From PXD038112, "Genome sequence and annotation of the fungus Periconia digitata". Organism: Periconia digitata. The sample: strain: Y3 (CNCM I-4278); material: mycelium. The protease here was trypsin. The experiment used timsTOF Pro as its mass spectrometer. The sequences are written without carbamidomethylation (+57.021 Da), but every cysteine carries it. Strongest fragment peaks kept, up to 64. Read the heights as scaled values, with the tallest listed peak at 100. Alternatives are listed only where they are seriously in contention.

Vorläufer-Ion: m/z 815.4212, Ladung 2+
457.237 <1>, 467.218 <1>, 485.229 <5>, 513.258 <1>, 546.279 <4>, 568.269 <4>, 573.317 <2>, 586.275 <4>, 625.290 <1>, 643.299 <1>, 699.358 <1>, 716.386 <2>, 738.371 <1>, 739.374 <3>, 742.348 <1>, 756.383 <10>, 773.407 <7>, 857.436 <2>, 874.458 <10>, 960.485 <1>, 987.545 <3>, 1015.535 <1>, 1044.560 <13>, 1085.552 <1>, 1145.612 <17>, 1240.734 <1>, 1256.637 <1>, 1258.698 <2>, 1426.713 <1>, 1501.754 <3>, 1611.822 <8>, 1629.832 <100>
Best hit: GAGDALTGITGGLGEGVGK
Confidence: very high
Bond coverage: 10 of 18
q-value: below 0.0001
Source protein: Uncharacterized protein (PDIGIT_LOCUS9012, A0A9W4UIG3)
Residues: 383-401
Species: Periconia digitata
Explained peaks: 457.237 a6; 467.218 b6-H2O; 485.229 b6; 546.279 y6; 568.269 b7-H2O; 573.317 y13^2; 586.275 b7; 625.290 b8-H2O; 643.299 b8; 699.358 y8-NH3; 716.386 y8; 738.371 b9-H2O; 756.383 b9; 773.407 y9; 857.436 b10; 874.458 y10; 987.545 y11; 1044.560 y12; 1145.612 y13; 1258.698 y14; 1426.713 b17; 1501.754 y17; 1629.832 prec